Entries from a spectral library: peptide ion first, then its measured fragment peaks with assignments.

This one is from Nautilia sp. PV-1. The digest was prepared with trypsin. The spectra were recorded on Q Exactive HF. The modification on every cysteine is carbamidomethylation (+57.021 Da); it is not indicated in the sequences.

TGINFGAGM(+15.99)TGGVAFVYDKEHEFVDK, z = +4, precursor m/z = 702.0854
120.081 33 F immonium
129.102 48 y1-H2O
130.086 11 y1-NH3
131.082 7 a2
136.075 31 Y immonium
143.118 14
147.112 23 y1
159.076 11 b2
201.123 8
214.455 100
218.530 7
228.134 10 int IN
234.123 13 int NF-CO
262.118 10 int NF
262.139 25 y2
272.160 10 b3
285.156 11 int GIN
303.326 16
508.276 11 y4
655.305 22 y10^2+
688.326 9
704.839 13 y11^2+
774.374 12 y6
778.370 25 y12^2+
813.890 39 y13^2+
814.392 46 y13^2+ isotope
863.420 10 y14^2+
891.933 29 y15^2+
920.444 36 y16^2+
970.973 33 y17^2+
1031.526 9 y8
1146.531 9 y9
1147.543 11 y9 isotope
1309.597 12 y10
1408.656 8 y11
Match probability: 99%